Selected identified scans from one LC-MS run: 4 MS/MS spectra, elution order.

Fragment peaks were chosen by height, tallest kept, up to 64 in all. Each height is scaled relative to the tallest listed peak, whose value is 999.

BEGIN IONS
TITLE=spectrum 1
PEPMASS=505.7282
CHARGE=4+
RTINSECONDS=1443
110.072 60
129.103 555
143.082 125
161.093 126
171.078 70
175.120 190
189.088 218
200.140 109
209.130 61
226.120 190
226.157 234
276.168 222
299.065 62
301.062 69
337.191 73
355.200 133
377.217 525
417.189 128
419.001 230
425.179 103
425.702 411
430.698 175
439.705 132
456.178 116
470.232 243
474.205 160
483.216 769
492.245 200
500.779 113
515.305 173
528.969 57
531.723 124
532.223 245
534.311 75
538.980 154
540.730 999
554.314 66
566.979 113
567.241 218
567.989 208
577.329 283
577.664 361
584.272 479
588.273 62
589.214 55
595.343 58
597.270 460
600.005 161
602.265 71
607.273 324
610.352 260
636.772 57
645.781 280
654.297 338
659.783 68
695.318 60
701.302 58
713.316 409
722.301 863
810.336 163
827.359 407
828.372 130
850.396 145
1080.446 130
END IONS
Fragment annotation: 175.120 y1; 276.168 y2; 377.217 y3; 492.245 y4; 607.273 y5; 722.301 y6; 850.396 y7; 425.702 y7++; 483.216 y8++; 1080.446 y9; 540.730 y9++; 597.270 y10++; 654.297 y11++; 226.157 b2; 355.200 b3; 470.232 b4; 584.272 b5; 713.316 b6; 827.359 b7; 417.189 y7-NH3++; 531.723 y9-H2O++; 588.273 y10-H2O++; 645.781 y11-NH3++; 209.130 b2-NH3; 337.191 b3-H2O; 567.241 b5-NH3; 810.336 b7-NH3; 456.178 internal PEDN
Possible peptides:
1) KPEDNENLDDKDDDTTR | 0.99
Elemental formula: C79H126N24O38 | Theoretical neutral mass: 2018.8665 Da | Mass error: +8.5 ppm | Matched intensity: 63%

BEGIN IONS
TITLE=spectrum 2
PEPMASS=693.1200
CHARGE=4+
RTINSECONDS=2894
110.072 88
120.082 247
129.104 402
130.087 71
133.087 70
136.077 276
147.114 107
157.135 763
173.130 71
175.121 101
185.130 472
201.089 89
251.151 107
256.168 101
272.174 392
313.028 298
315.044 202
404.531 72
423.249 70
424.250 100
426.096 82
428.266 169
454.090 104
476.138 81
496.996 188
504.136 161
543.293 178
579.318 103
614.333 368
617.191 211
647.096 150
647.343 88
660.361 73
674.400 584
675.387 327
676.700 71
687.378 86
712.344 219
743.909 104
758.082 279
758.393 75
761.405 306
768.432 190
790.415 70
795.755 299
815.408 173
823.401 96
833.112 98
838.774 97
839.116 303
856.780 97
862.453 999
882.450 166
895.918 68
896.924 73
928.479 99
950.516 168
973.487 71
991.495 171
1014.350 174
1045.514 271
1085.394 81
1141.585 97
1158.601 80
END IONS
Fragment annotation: 147.114 y1; 712.344 y6; 882.450 y8; 1045.514 y9; 1158.601 y10; 743.909 y13++; 950.516 y17++; 676.700 y18+++; 795.755 y22+++; 838.774 y23+++; 862.453 y24+++; 647.096 y24++++; 185.130 b2; 256.168 b3; 129.104 y1-H2O; 130.087 y1-NH3; 1141.585 y10-NH3; 157.135 a2; 110.072 immonium H; 136.077 immonium Y; 647.343 y24++++ iso1
Possible peptides:
1) ALAENSGVKANEVISKLYAVHQEGNK | 0.90
Elemental formula: C120H197N35O40 | Theoretical neutral mass: 2768.4457 Da | Mass error: +1.9 ppm | Matched intensity: 42%

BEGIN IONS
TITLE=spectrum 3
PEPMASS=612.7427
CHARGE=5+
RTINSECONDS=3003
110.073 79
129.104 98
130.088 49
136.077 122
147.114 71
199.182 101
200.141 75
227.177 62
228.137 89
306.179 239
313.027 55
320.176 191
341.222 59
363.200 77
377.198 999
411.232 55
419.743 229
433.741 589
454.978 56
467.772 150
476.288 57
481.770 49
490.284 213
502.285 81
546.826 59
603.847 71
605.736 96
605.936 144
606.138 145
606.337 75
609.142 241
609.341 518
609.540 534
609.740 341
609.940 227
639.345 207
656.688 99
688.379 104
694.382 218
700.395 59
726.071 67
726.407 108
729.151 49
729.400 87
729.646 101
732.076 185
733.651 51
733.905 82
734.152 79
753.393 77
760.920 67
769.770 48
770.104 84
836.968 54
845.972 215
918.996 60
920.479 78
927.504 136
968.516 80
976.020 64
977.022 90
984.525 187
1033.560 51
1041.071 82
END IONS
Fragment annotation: 147.114 y1; 700.395 y5; 760.920 y11++; 845.972 y13++; 927.504 y14++; 984.525 y15++; 656.688 y15+++; 1041.071 y16++; 694.382 y16+++; 732.076 y17+++; 769.770 y18+++; 502.285 b4; 639.345 b5; 320.176 b5++; 753.393 b6; 377.198 b6++; 433.741 b7++; 490.284 b8++; 546.826 b9++; 603.847 b10++; 129.104 y1-H2O; 130.088 y1-NH3; 836.968 y13-H2O++; 918.996 y14-NH3++; 976.020 y15-NH3++; 481.770 b8-NH3++; 609.142 prec-H2O^5; 609.341 prec-NH3^5; 199.182 internal LL-CO; 200.141 internal NL-CO; 227.177 internal LL; 228.137 internal NL; 341.222 internal NLL; 110.073 immonium H; 136.077 immonium Y; 609.540 prec-NH3^5 iso1; 609.740 prec-NH3^5 iso2; 609.940 prec-NH3^5 iso3; 770.104 y18+++ iso1
Possible peptides:
1) IRMTHNLLLNYGLYRKMEIYRPHK | 0.90
Elemental formula: C139H223N41O33S2 | Theoretical neutral mass: 3058.6473 Da | Mass error: +9.7 ppm | Matched intensity: 74%

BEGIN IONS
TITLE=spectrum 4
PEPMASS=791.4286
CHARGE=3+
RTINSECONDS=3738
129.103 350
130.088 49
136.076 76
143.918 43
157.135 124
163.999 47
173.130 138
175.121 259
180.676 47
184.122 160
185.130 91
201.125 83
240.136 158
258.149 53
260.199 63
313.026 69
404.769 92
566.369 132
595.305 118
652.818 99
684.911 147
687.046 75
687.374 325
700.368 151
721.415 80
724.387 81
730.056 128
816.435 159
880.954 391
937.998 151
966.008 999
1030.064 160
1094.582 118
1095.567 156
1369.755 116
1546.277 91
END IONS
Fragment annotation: 175.121 y1; 595.305 y10++; 652.818 y11++; 816.435 y14++; 880.954 y15++; 966.008 y17++; 1030.064 y18++; 1094.582 y19++; 730.056 y19+++; 185.130 b2; 700.368 y6-H2O; 724.387 b7-NH3; 157.135 a2; 173.130 internal LS-CO; 201.125 internal LS; 240.136 internal EK-H2O; 258.149 internal EK
Possible peptides:
1) ALEKGIEILTDMSRPVELSDR | 0.90
Elemental formula: C101H174N28O35S | Theoretical neutral mass: 2371.2417 Da | Mass error: +9.4 ppm | Matched intensity: 59%

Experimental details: The biological source of the sample is Homo sapiens. The digest was prepared with trypsin. Which fragmentation method? HCD.